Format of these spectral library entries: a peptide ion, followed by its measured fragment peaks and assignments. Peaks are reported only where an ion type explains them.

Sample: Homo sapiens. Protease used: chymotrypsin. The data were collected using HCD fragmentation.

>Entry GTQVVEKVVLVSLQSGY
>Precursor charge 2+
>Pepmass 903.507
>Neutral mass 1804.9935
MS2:
1352.814;11.72%(b13+) 1239.725;22.97%(b12+) 1221.719;19.19%(b12-H2O+) 1152.697;93.17%(b11+) 1134.685;13.29%(b11-H2O+) 1124.700;9.13%(a11+) 1053.629;91.79%(b10+) 940.545;100.00%(b9+) 912.553;10.73%(a9+) 841.477;74.36%(b8+)
823.465;17.19%(b8-H2O+) 753.377;16.08%(y7+) 742.409;16.48%(b7+) 654.310;20.77%(y6+) 636.299;13.14%(y6-H2O+) 614.314;21.11%(b6+) 596.304;11.46%(b6-H2O+) 527.320;9.16%(b10++) 485.272;28.82%(b5+) 470.776;9.70%(b9++)
454.193;40.95%(y4+) 437.165;10.96%(y4-NH3+) 436.183;39.40%(y4-H2O+) 416.214;26.30%(internal-SLQS) 386.203;41.87%(b4+) 329.182;51.96%(internal-TQV) 326.135;22.35%(y3+) 287.135;31.07%(b3+) 269.124;19.48%(b3-H2O+) 239.102;23.55%(y2+)
182.081;27.50%(y1+)
Certainty: very strong

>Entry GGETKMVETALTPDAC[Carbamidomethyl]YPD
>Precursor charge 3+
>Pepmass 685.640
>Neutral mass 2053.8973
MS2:
1218.602;13.68%(b12+) 1200.592;4.65%(b12-H2O+) 1117.555;9.91%(b11+) 1099.546;2.81%(b11-H2O+) 1004.471;31.76%(b10+) 986.460;10.46%(b10-H2O+) 938.356;4.65%(y8+) 933.434;9.99%(b9+) 915.423;9.33%(b9-H2O+) 837.309;13.20%(y7+)
832.387;9.83%(b8+) 822.374;2.05%(b16-H2O++) 742.359;2.92%(b15-H2O++) 706.840;2.54%(b14-H2O++) 703.344;9.84%(b7+) 675.351;1.57%(a7+) 609.806;7.93%(b12++) 607.218;24.29%(y5-H2O+) 604.276;5.93%(b6+) 586.265;2.19%(b6-H2O+)
502.740;2.64%(b10++) 493.734;4.67%(b10-H2O++) 473.236;3.59%(b5+) 467.221;3.73%(b9++) 458.216;6.04%(b9-H2O++) 444.155;19.74%(internal-PDAC[Carbamidomethyl]) 395.139;1.69%(internal-AC[Carbamidomethyl]Y) 394.161;8.41%(y3+) 385.172;2.93%(internal-TPDA) 347.102;2.89%(internal-DAC[Carbamidomethyl])
345.141;3.09%(b4+) 324.101;2.41%(internal-C[Carbamidomethyl]Y) 314.135;2.29%(internal-TPD) 296.106;3.63%(internal-C[Carbamidomethyl]Y-CO) 286.176;3.09%(internal-TAL) 284.124;19.43%(internal-PDA) 244.093;2.95%(b3+) 232.075;2.74%(internal-AC[Carbamidomethyl]) 231.116;1.91%(internal-MV) 231.098;100.00%(y2+)
230.150;3.22%(internal-TK) 215.139;5.11%(internal-LT) 213.087;12.78%(y2-H2O+) 197.128;2.16%(internal-LT-H2O) 187.144;2.08%(internal-LT-CO) 185.128;1.79%(internal-AL) 173.092;1.59%(internal-TA)
Certainty: very strong